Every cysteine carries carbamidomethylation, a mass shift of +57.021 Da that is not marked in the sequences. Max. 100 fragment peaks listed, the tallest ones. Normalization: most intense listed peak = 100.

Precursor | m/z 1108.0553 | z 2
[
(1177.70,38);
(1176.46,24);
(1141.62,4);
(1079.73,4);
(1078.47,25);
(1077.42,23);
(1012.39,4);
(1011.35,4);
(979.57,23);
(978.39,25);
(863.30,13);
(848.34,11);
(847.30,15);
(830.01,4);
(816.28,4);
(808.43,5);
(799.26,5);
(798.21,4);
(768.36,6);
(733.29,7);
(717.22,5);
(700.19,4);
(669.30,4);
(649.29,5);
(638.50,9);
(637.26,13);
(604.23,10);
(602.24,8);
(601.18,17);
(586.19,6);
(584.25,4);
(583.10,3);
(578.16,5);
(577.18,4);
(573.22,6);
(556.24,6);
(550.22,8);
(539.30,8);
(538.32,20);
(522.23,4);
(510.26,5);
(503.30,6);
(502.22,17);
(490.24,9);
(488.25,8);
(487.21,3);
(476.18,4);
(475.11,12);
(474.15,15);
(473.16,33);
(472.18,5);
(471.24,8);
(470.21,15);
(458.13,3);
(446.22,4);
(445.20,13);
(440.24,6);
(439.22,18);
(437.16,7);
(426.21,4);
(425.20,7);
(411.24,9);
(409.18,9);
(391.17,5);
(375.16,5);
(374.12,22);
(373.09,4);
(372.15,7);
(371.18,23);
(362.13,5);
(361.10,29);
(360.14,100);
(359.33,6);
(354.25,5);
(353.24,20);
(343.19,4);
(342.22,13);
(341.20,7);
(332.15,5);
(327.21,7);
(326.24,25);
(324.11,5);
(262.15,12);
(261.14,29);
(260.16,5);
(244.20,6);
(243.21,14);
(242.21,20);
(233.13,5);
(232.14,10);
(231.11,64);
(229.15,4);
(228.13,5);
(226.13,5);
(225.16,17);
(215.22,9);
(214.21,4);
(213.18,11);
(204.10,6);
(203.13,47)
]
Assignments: 203.13 a2; 231.11 b2; 332.15 a3; 360.14 b3; 361.10 y3; 362.13 y3 isotope; 445.20 a4; 458.13 y4-NH3; 473.16 b4; 573.22 a5; 584.25 b5-NH3; 586.19 y5-H2O; 601.18 b5; 602.24 b5 isotope; 604.23 y5; 733.29 y6; 847.30 y7; 978.39 y8; 1077.42 y9; 1176.46 y10
Proposed sequence: VMELQPDLIVVMNEENVDK
Match probability: 99%
Modified residues: none
Molecular formula: C95H159N23O33S2
Calculated mass: 2214.0912 Da
Error: +2.2 ppm
Share of listed intensity explained: 37%
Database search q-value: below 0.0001
Source protein: Iron(3+)-hydroxamate-binding protein YxeB (yxeB, P54941)
Taxon: Bacillus subtilis
Precursor neutral mass: 2214.096 Da
Order taken from the database: V1-M2, P6-I9, E15-N16, V17-K19

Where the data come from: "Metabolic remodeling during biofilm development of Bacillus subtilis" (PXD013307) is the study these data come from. The sample derives from Bacillus subtilis subsp. subtilis NCIB 3610 = ATCC 6051 = DSM 10. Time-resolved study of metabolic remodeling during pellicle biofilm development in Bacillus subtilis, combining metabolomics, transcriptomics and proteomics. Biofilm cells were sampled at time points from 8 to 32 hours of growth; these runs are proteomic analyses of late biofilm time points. The digesting enzyme was trypsin. Note that fragmentation was by HCD. Expect fragment mass errors of up to 0.5 m/z.